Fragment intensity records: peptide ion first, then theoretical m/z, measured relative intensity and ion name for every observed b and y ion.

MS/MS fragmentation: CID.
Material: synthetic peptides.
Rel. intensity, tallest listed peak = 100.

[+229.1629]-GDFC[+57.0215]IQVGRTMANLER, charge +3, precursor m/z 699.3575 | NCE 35
(287.1917, 3) (b1+)
(301.6665, 3) (y5++)
(304.1616, 2) (y2+)
(402.2186, 27) (b2+)
(417.2456, 2) (y3+)
(524.2719, 2) (y9++)
(531.2885, 4) (y4+)
(549.2870, 7) (b3+)
(573.8060, 3) (y10++)
(602.3256, 8) (y5+)
(631.8293, 7) (b9++)
(637.8353, 2) (y11++)
(682.3531, 5) (b10++)
(709.3177, 23) (b4+)
(733.3661, 11) (y6+)
(747.8734, 9) (b11++)
(774.3927, 5) (y13++)
(783.3919, 14) (b12++)
(822.4017, 13) (b5+)
(834.4138, 18) (y7+)
(840.4134, 65) (b13++)
(847.9269, 72) (y14++)
(896.9554, 33) (b14++)
(905.4404, 6) (y15++)
(950.4603, 15) (b6+)
(961.4767, 100) (b15++)
(1049.5287, 6) (b7+)
(1106.5502, 2) (b8+)

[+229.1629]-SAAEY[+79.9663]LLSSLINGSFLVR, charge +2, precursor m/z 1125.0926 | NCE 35
(317.2022, 3) (b1+)
(387.2714, 4) (y3+)
(388.2393, 15) (b2+)
(459.2765, 15) (b3+)
(534.3398, 5) (y4+)
(553.3218, 3) (y10++)
(588.3190, 19) (b4+)
(596.8379, 3) (y11++)
(621.3719, 6) (y5+)
(653.3799, 1) (y12++)
(678.3933, 100) (y6+)
(709.9219, 17) (y13++)
(792.4363, 28) (y7+)
(831.3487, 29) (b5+)
(895.9581, 14) (y15++)
(905.5203, 25) (y8+)
(931.4766, 8) (y16++)
(944.4328, 46) (b6+)
(966.9952, 22) (y17++)
(1018.6044, 43) (y9+)
(1057.5168, 55) (b7+)
(1105.6365, 50) (y10+)
(1144.5488, 7) (b8+)
(1192.6685, 31) (y11+)
(1231.5809, 6) (b9+)
(1305.7526, 26) (y12+)
(1344.6649, 3) (b10+)
(1418.8365, 9) (y13+)
(1457.7490, 27) (b11+)
(1571.7920, 12) (b12+)
(1628.8135, 2) (b13+)
(1661.8662, 7) (y14+)
(1715.8455, 2) (b14+)
(1790.9088, 2) (y15+)
(1861.9459, 4) (y16+)
(1862.9138, 15) (b15+)
(1932.9830, 4) (y17+)
(1975.9979, 1) (b16+)

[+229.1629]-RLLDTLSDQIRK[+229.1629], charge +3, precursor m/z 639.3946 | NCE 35
(188.6415, 8) (y1++)
(364.2368, 7) (b4++)
(376.2757, 8) (y1+)
(386.2713, 5) (b1+)
(387.2634, 44) (y4++)
(444.7769, 2) (y5++)
(471.3027, 2) (b6++)
(488.2929, 2) (y6++)
(532.3768, 2) (y2+)
(544.8349, 26) (y7++)
(572.3322, 12) (b8++)
(595.3588, 50) (y8++)
(612.4395, 3) (b3+)
(652.8722, 5) (y9++)
(692.9035, 1) (b10++)
(709.4142, 2) (y10++)
(727.4664, 33) (b4+)
(765.9563, 13) (y11++)
(770.9540, 7) (b11++)
(773.5195, 28) (y4+)
(975.5784, 100) (y6+)
(1028.6301, 3) (b7+)
(1088.6625, 74) (y7+)
(1143.6571, 13) (b8+)

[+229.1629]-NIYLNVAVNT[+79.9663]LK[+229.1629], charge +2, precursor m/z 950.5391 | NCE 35
(344.2131, 17) (b1+)
(376.2757, 52) (y1+)
(457.2972, 26) (b2+)
(489.3598, 68) (y2+)
(584.3204, 1) (y8++)
(620.3605, 31) (b3+)
(670.3738, 4) (y3+)
(722.3942, 4) (y10++)
(733.4446, 39) (b4+)
(778.9362, 5) (y11++)
(784.4167, 20) (y4+)
(847.4875, 100) (b5+)
(883.4852, 24) (y5+)
(954.5223, 3) (y6+)
(1017.5930, 39) (b7+)
(1053.5907, 11) (y7+)
(1116.6615, 42) (b8+)
(1167.6337, 16) (y8+)
(1230.7043, 21) (b9+)
(1280.7177, 8) (y9+)
(1411.7184, 1) (b10+)
(1443.7810, 13) (y10+)
(1524.8025, 5) (b11+)
(1556.8651, 5) (y11+)

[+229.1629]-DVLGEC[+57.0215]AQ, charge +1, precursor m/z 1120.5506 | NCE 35
(345.1971, 21) (b1+)
(444.2656, 30) (b2+)
(557.3496, 45) (b3+)
(614.3711, 26) (b4+)
(677.2923, 4) (y6+)
(743.4137, 82) (b5+)
(776.3607, 5) (y7+)
(903.4443, 89) (b6+)
(974.4814, 100) (b7+)

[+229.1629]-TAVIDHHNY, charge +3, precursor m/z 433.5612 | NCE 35
(182.0812, 10) (y1+)
(285.6246, 26) (y4++)
(296.1241, 16) (y2+)
(331.2179, 1) (b1+)
(343.1381, 15) (y5++)
(399.6801, 19) (y6++)
(402.2550, 35) (b2+)
(501.3234, 95) (b3+)
(502.2798, 100) (b7++)
(559.3012, 43) (b8++)
(570.2419, 15) (y4+)
(614.4075, 11) (b4+)
(685.2689, 31) (y5+)
(729.4344, 25) (b5+)
(798.3529, 9) (y6+)
(866.4933, 12) (b6+)

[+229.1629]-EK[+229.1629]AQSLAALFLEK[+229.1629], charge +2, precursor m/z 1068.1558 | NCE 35
(359.2128, 6) (b1+)
(376.2757, 54) (y1+)
(505.3183, 45) (y2+)
(558.3448, 13) (b6++)
(593.8635, 27) (b7++)
(618.4024, 57) (y3+)
(629.3820, 62) (b8++)
(685.9240, 54) (b9++)
(716.4707, 40) (b2+)
(759.4583, 43) (b10++)
(765.4708, 85) (y4+)
(787.5078, 26) (b3+)
(816.0002, 10) (b11++)
(878.5549, 50) (y5+)
(880.5215, 26) (b12++)
(889.0530, 82) (y12++)
(915.5664, 46) (b4+)
(949.5920, 55) (y6+)
(1002.5984, 29) (b5+)
(1020.6291, 66) (y7+)
(1115.6825, 50) (b6+)
(1133.7131, 27) (y8+)
(1186.7196, 71) (b7+)
(1220.7452, 44) (y9+)
(1257.7567, 74) (b8+)
(1348.8037, 31) (y10+)
(1370.8408, 100) (b9+)
(1419.8409, 44) (y11+)
(1517.9092, 75) (b10+)
(1630.9933, 51) (b11+)
(1760.0359, 74) (b12+)
(1777.0988, 19) (y12+)

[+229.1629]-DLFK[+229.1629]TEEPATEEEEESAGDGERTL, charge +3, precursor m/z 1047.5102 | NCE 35
(345.1971, 11) (b1+)
(389.2507, 5) (y3+)
(458.2812, 5) (b2+)
(481.8074, 8) (b4++)
(518.2933, 3) (y4+)
(532.3312, 6) (b5++)
(575.3148, 62) (y5+)
(596.8525, 37) (b6++)
(605.3496, 6) (b3+)
(661.3738, 66) (b7++)
(690.3417, 2) (y6+)
(709.9002, 10) (b8++)
(711.3050, 3) (y13++)
(745.4188, 23) (b9++)
(747.3632, 17) (y7+)
(775.8263, 1) (y14++)
(795.9426, 13) (b10++)
(818.4003, 10) (y8+)
(860.4639, 32) (b11++)
(861.8687, 5) (y16++)
(905.4323, 27) (y9+)
(910.3950, 8) (y17++)
(924.9852, 33) (b12++)
(962.6075, 7) (b4+)
(974.9163, 2) (y18++)
(989.5065, 38) (b13++)
(1034.4749, 9) (y10+)
(1054.0278, 14) (b14++)
(1063.6552, 2) (b5+)
(1118.5491, 38) (b15++)
(1162.0651, 14) (b16++)
(1163.5175, 20) (y11+)
(1192.6978, 10) (b6+)
(1197.5836, 9) (b17++)
(1226.0944, 5) (b18++)
(1268.5905, 6) (y21++)
(1283.6079, 100) (b19++)
(1292.5601, 13) (y12+)
(1312.1187, 3) (b20++)
(1321.7404, 30) (b7+)
(1342.1246, 6) (y22++)
(1376.6399, 9) (b21++)
(1398.6666, 16) (y23++)
(1421.6027, 12) (y13+)
(1489.8303, 5) (b9+)
(1550.6453, 7) (y14+)
(1651.6930, 7) (y15+)
(1719.9205, 1) (b11+)
(1722.7301, 2) (y16+)
(1819.7828, 22) (y17+)
(1948.8254, 5) (y18+)

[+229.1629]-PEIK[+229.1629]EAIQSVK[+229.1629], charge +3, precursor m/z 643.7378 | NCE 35
(376.2757, 45) (y1+)
(456.2656, 27) (b2+)
(463.8074, 18) (b4++)
(475.3441, 22) (y2+)
(528.3287, 59) (b5++)
(562.3762, 52) (y3+)
(563.8472, 98) (b6++)
(569.3496, 10) (b3+)
(620.3893, 100) (b7++)
(680.9318, 22) (y8++)
(684.4186, 85) (b8++)
(690.4348, 51) (y4+)
(727.9346, 37) (b9++)
(737.4739, 64) (y9++)
(777.4688, 12) (b10++)
(801.9952, 11) (y10++)
(803.5188, 28) (y5+)
(874.5559, 26) (y6+)
(926.6075, 1) (b4+)
(1003.5985, 8) (y7+)
(1055.6501, 4) (b5+)
(1126.6873, 5) (b6+)
(1239.7712, 5) (b7+)
(1367.8298, 2) (b8+)

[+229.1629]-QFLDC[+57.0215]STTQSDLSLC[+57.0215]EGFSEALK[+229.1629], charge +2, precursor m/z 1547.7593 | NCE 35
(489.3598, 8) (y2+)
(505.2972, 10) (b2+)
(560.3969, 13) (y3+)
(618.3813, 15) (b3+)
(689.4395, 9) (y4+)
(733.4082, 83) (b4+)
(776.4716, 18) (y5+)
(893.4388, 12) (b5+)
(923.5400, 9) (y6+)
(980.4709, 64) (b6+)
(1007.5037, 1) (y16++)
(1081.5186, 14) (b7+)
(1109.6040, 19) (y8+)
(1181.5588, 4) (y19++)
(1182.5663, 15) (b8+)
(1239.0723, 1) (y20++)
(1269.6346, 57) (y9+)
(1295.6144, 1) (y21++)
(1310.6249, 32) (b9+)
(1382.7188, 31) (y10+)
(1397.6569, 15) (b10+)
(1469.7507, 62) (y11+)
(1512.6838, 100) (b11+)
(1582.8348, 86) (y12+)
(1625.7678, 33) (b12+)
(1697.8617, 23) (y13+)
(1712.7999, 17) (b13+)
(1784.8938, 38) (y14+)
(1825.8839, 19) (b14+)
(1912.9524, 10) (y15+)
(1985.9146, 10) (b15+)

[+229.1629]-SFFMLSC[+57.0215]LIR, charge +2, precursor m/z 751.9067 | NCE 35
(288.2030, 8) (y2+)
(317.2022, 43) (b1+)
(401.2871, 8) (y3+)
(446.7408, 10) (y7++)
(464.2707, 52) (b2+)
(561.3177, 18) (y4+)
(593.8092, 2) (y9++)
(611.3391, 92) (b3+)
(648.3497, 50) (y5+)
(742.3796, 100) (b4+)
(761.4338, 40) (y6+)
(855.4636, 77) (b5+)
(892.4743, 73) (y7+)
(942.4957, 38) (b6+)
(1039.5427, 83) (y8+)
(1102.5262, 45) (b7+)
(1186.6111, 62) (y9+)
(1215.6104, 52) (b8+)
(1328.6945, 40) (b9+)

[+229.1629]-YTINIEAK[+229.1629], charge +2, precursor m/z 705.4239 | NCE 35
(376.2757, 36) (y1+)
(393.2336, 47) (b1+)
(447.3128, 100) (y2+)
(494.2812, 55) (b2+)
(576.3555, 74) (y3+)
(607.3653, 44) (b3+)
(689.4395, 39) (y4+)
(721.4082, 65) (b4+)
(803.4824, 91) (y5+)
(834.4922, 54) (b5+)
(916.5665, 49) (y6+)
(963.5349, 87) (b6+)
(1017.6142, 89) (y7+)
(1034.5720, 30) (b7+)

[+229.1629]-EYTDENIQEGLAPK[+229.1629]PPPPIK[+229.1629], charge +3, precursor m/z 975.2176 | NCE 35
(342.2363, 2) (y4++)
(359.2128, 5) (b1+)
(376.2757, 17) (y1+)
(390.7627, 1) (y5++)
(439.2891, 9) (y6++)
(489.3598, 4) (y2+)
(522.2761, 5) (b2+)
(586.4125, 16) (y3+)
(617.9180, 4) (y7++)
(623.3238, 4) (b3+)
(666.4444, 48) (y8++)
(683.4653, 3) (y4+)
(701.9630, 18) (y9++)
(738.3508, 24) (b4+)
(851.5370, 4) (y12++)
(867.3934, 9) (b5+)
(877.5709, 100) (y6+)
(915.5663, 7) (y13++)
(981.4363, 11) (b6+)
(1024.0410, 96) (b14++)
(1029.1298, 5) (y15++)
(1072.5674, 8) (b15++)
(1093.6511, 11) (y16++)
(1094.5204, 31) (b7+)
(1121.0938, 4) (b16++)
(1151.1646, 2) (y17++)
(1169.6202, 1) (b17++)
(1201.6884, 7) (y18++)
(1218.1466, 2) (b18++)
(1222.5789, 10) (b8+)
(1234.8287, 5) (y7+)
(1274.6886, 7) (b19++)
(1283.2201, 6) (y19++)
(1331.8815, 21) (y8+)
(1351.6215, 11) (b9+)
(1402.9186, 4) (y9+)
(1408.6429, 7) (b10+)
(1521.7271, 15) (b11+)
(1573.0242, 1) (y11+)
(1592.7642, 32) (b12+)
(1689.8169, 2) (b13+)
(1702.0668, 2) (y12+)

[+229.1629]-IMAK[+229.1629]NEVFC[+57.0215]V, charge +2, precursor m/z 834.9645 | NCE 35
(278.1169, 3) (y2+)
(343.2543, 10) (b1+)
(425.1853, 2) (y3+)
(474.2948, 8) (b2+)
(508.8200, 11) (b5++)
(545.3318, 5) (b3+)
(573.3413, 68) (b6++)
(622.8755, 61) (b7++)
(696.4097, 100) (b8++)
(767.3392, 5) (y6+)
(776.4250, 51) (b9++)
(902.5898, 7) (b4+)
(1016.6327, 3) (b5+)
(1124.5972, 7) (y7+)
(1145.6753, 9) (b6+)
(1195.6343, 10) (y8+)
(1244.7437, 18) (b7+)
(1326.6748, 21) (y9+)
(1391.8121, 8) (b8+)